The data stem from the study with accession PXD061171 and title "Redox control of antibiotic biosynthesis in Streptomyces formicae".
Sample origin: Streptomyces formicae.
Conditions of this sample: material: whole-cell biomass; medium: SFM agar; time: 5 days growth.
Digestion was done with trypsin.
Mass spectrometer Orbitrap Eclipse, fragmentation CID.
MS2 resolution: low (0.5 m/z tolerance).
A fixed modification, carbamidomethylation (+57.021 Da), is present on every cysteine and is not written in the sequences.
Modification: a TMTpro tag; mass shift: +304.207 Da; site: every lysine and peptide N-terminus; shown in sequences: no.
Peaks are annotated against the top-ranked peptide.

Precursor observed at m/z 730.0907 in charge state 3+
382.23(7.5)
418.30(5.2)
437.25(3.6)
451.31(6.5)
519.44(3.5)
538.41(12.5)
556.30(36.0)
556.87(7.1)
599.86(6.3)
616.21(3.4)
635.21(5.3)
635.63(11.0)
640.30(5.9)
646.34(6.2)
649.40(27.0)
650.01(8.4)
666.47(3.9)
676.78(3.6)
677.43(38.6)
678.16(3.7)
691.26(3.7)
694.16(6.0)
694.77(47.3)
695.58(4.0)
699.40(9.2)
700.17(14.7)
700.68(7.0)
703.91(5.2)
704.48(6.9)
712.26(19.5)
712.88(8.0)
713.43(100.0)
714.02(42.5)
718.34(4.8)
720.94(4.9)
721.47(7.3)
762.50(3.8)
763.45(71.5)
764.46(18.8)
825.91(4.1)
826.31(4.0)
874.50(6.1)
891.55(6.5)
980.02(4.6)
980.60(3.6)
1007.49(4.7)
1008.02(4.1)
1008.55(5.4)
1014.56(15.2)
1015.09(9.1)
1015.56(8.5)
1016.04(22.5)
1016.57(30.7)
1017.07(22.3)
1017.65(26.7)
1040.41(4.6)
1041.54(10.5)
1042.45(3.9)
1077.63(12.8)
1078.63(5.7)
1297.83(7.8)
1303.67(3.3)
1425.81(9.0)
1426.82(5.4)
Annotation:
451.31,y1
538.41,y2
666.47,y3
763.45,y4
382.23,y4(2+)
891.55,y5
1077.63,y7
676.78,y9(2+)
556.30,b4(2+)
599.86,b5(2+)
1297.83,b6
1425.81,b7
713.43,b7(2+)
825.91,b9(2+)
874.50,y5-NH3
649.40,b6(2+) or y3-NH3
764.46,y4+i
1078.63,y7+i
1426.82,b7+i
Peptide call: KVCDSVQPQSK
Conf.: 99%
Lower-ranked matches: nothing close
Calculated mass: 2187.2503 Da
Precursor error: -0.0 ppm
Share of listed intensity explained: 42%
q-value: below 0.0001